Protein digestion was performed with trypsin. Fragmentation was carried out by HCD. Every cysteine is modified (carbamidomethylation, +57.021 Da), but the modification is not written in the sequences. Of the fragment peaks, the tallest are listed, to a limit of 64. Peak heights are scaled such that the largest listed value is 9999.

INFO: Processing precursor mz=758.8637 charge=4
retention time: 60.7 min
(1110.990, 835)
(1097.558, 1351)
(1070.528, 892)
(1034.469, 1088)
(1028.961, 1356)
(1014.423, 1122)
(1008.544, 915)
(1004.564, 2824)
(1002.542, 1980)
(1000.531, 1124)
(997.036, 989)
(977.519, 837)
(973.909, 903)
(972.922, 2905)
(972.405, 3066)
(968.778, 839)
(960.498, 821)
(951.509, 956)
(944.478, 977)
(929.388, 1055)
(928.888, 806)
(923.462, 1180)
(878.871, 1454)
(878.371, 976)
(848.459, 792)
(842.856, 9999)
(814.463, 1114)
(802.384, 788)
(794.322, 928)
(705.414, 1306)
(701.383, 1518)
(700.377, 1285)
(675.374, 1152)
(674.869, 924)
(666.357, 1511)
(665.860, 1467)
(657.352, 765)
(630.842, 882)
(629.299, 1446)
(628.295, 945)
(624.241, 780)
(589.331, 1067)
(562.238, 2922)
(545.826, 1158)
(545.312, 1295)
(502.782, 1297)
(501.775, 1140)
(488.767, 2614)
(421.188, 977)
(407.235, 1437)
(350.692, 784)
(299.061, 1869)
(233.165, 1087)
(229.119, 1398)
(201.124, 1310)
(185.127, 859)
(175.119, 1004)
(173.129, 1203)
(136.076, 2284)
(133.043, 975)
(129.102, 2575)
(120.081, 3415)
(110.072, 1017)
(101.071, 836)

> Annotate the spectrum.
{"y1+": 175.119, "y5+": 624.241, "y8+": 1014.423, "y11++": 628.295, "y14++": 794.322, "y15++": 842.856, "y15+++": 562.238, "y16++": 878.371, "y17++": 928.888, "y18++": 972.405, "y19++": 1028.961, "y26+++": 968.778, "b6+": 700.377, "b6++": 350.692, "b7++": 407.235, "b8++": 488.767, "b9++": 545.312, "b12++": 674.869, "b11-NH3++": 630.842, "b12-H2O++": 665.860, "b12-NH3++": 666.357, "int TV-CO": 173.129, "int AL": 185.127, "int TV": 201.124, "imm H": 110.072, "imm F": 120.081, "imm C(cam)": 133.043, "imm Y": 136.076, "b12++ iso1": 675.374, "y16++ iso1": 878.871, "y17++ iso1": 929.388}

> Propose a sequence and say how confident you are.
- KTVSFHLYISTAPCGDGALFDKSCSDR: 99%